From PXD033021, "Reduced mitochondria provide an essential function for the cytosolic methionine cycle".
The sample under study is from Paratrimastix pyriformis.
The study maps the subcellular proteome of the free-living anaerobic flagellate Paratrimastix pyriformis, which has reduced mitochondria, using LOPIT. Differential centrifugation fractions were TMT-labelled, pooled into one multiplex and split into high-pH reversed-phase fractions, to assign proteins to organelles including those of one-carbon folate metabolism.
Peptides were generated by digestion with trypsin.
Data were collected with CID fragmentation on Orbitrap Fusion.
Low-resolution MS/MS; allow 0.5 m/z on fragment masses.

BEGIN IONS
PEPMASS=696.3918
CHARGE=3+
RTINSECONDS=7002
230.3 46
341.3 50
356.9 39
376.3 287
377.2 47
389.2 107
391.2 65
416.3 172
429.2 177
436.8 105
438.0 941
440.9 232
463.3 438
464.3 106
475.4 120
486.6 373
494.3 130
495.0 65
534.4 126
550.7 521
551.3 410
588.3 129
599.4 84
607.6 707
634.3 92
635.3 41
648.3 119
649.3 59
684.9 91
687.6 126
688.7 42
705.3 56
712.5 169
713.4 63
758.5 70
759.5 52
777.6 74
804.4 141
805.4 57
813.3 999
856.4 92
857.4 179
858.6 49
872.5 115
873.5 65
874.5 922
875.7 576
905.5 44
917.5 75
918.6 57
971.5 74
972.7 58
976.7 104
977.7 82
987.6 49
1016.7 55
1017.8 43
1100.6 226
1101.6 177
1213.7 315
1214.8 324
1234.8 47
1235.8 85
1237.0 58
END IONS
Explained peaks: 376.3 y1+, 463.3 y2+, 534.4 y3+, 648.3 y4+, 389.2 y5++, 874.5 y6+, 438.0 y6++, 987.6 y7+, 494.3 y7++, 599.4 b4+, 712.5 b5+, 872.5 b6+, 436.8 b6++, 971.5 b7+, 486.6 b7++, 1100.6 b8+, 550.7 b8++, 1213.7 b9+, 607.6 b9++, 813.3 b13++, 857.4 y6-NH3+, 856.4 b14++ or y6-H2O+, 377.2 y1+ M+1, 464.3 y2+ M+1, 649.3 y4+ M+1, 713.4 b5+ M+1, 858.6 y6-NH3+ M+1, 873.5 b6+ M+1, 875.7 y6+ M+1, 972.7 b7+ M+1, 1101.6 b8+ M+1
Putative peptide: [+229.1629]-GLAQIC[+57.0215]VELPENASK[+229.1629]
Confidence: 99%
Next best: none found
Molecular formula: C85[13C]8H157N21[15N]2O28S; Theoretical neutral mass: 2086.1498 Da; Precursor mass error: +1.8 ppm; Matched intensity: 71%; Cleavages seen: 11 of 14; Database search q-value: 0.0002; Taxon: Paratrimastix pyriformis; Neutral mass: 2086.154 Da